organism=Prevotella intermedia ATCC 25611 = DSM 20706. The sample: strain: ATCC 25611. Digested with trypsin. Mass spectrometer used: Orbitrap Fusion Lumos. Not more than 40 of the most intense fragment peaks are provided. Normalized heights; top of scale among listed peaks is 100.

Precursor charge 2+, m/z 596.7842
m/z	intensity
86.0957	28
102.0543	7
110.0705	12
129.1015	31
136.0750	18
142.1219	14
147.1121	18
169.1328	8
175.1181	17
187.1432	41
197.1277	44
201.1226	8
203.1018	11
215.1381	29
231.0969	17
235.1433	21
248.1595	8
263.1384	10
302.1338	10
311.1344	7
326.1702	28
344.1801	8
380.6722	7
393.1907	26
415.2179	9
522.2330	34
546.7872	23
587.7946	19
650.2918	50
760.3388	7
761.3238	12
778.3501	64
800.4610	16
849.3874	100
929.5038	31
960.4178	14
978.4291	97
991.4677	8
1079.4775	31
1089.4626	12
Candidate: LTEAQQESMR, probability 0.80; alternatively LTEAQQEAM[Oxidation]R, probability 0.20
The fragments do not clearly separate these candidates.
Neutral mass: 1191.554 Da
Matched peaks (top candidate): 849.39 [y(7)], 978.43 [y(8)], 778.35 [y(6)], 650.29 [y(5)], 197.13 [b(2)-18], 187.14 [a(2)], 522.23 [y(4)], 1079.48 [y(9)], 215.14 [b(2)], 86.10 [imm L/I], 326.17 [b(3)-18], 393.19 [y(3)], 231.10 [internal TE], 175.12 [y(1)], 960.42 [y(8)-18], 761.32 [y(6)-17], 203.10 [internal TE-28], 302.13 [internal TEA], 415.22 [b(4)], 344.18 [b(3)], 102.05 [imm E], 380.67 [y(6)-18^2], 760.34 [y(6)-18]